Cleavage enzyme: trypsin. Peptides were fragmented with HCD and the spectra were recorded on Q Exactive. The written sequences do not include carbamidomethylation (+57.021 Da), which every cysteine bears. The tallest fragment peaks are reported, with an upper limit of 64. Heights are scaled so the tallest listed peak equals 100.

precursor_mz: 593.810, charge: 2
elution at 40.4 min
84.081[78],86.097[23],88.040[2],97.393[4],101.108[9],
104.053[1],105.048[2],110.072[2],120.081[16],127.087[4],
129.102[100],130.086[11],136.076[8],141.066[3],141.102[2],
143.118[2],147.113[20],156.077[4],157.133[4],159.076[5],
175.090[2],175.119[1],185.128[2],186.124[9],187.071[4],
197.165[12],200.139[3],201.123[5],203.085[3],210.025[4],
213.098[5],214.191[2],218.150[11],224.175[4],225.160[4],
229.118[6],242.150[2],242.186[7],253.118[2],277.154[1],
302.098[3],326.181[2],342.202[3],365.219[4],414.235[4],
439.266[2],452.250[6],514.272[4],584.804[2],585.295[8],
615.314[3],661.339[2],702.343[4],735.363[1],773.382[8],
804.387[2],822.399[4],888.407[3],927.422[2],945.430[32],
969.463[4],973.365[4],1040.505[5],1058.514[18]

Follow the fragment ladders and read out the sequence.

The precursor, m/z 593.810 with charge state 2+, has neutral mass 1185.605 Da.

The y series is read from the C-terminus and starts from water plus a proton (19.018):
y1 147.113: +128.095 = K
y2 218.150: +71.037 = A
y3 365.219: +147.069 = F
y4 452.250: +87.031 = S
y5 615.314: +163.064 = Y
y6 702.343: +87.029 = S
y7 773.382: +71.039 = A
y8 888.407: +115.025 = D
y9 945.430: +57.023 = G
y10 1058.514: +113.084 = L/I
Delta (MH+ - last y): 128.10 = K

b ions in order from the N-terminus, measured from a proton (1.007):
b2 242.186: +241.179 = a gap, perhaps K + L/I
b4 414.235: +172.049 = a gap, perhaps D + G
b(n) 735.363: +321.128 = residues not identified by this step
b(n) 822.399: +87.036 = S
b(n) 969.463: +147.064 = F
b(n) 1040.505: +71.042 = A
Between the last b ion and the whole peptide (MH+ - H2O): 128.10 = K

Matched to KLGDASYSFAK, 1185.603 Da calc. The steps do not tell L from I, so the letters chosen there are not shown by the ladders.

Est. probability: 0.99
Identified fragments: 147.113 y1, 218.150 y2, 365.219 y3, 452.250 y4, 615.314 y5, 702.343 y6, 773.382 y7, 888.407 y8, 945.430 y9, 1058.514 y10, 242.186 b2, 414.235 b4, 735.363 b7, 822.399 b8, 969.463 b9, 1040.505 b10, 129.102 y1-H2O, 130.086 y1-NH3, 200.139 y2-H2O, 201.123 y2-NH3, 927.422 y9-H2O, 224.175 b2-H2O, 225.160 b2-NH3, 804.387 b8-H2O, 101.108 a1, 214.191 a2, 584.804 parent-H2O^2+, 585.295 parent-NH3^2+, 141.066 int. AS-H2O, 159.076 int. AS, 187.071 int. DA, 84.081 K-NH3 immonium, 86.097 L/I immonium, 88.040 D immonium, 120.081 F immonium, 136.076 Y immonium